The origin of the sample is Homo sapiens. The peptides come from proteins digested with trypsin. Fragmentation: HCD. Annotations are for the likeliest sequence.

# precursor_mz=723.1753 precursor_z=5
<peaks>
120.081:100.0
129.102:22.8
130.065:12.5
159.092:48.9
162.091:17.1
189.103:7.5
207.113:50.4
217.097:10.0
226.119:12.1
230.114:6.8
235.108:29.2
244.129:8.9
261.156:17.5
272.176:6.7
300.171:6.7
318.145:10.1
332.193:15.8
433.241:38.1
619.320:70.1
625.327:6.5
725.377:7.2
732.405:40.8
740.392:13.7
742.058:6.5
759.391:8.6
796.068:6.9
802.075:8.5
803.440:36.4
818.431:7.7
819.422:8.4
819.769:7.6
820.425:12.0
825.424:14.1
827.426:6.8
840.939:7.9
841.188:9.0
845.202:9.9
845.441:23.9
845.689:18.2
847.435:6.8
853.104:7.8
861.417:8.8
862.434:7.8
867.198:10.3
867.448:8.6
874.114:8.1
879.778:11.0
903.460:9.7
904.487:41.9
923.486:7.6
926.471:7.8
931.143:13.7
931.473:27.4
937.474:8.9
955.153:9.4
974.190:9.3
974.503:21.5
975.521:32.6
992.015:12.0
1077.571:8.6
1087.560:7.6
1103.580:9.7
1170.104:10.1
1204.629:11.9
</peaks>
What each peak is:
mz,ion
261.156,y2+ +NK
332.193,y3+ +A
433.241,y4+ +T
619.320,y5+ +W
732.405,y6+ +L
803.440,y7+ +A
904.487,y8+ +T
975.521,y9+ +A
1103.580,y10+ +Q
1204.629,y11+ +T
923.486,y16++
992.015,y17++ +H
742.058,y20+++ +AGI
1170.104,y21++ +D
235.108,b2+ +FS
861.417,b9+
974.503,b10+ +I
879.778,b24+++
903.460,b25+++ +A
129.102,y1-H2O+
244.129,y2-NH3+
217.097,b2-H2O+
318.145,b3-H2O+
207.113,a2+
230.114,TQ internal
272.176,IW-CO internal
300.171,IW internal
120.081,immonium F
159.092,immonium W
Best candidate: FSTGGDKPAIWLDAGIHAREWVTQATALWTANK
Reliability: near certain
Mods: none; Calculated monoisotopic mass: 3610.8321 Da; Intensity explained: 66%; Bond coverage: 17 of 32; Measured neutral mass: 3610.840 Da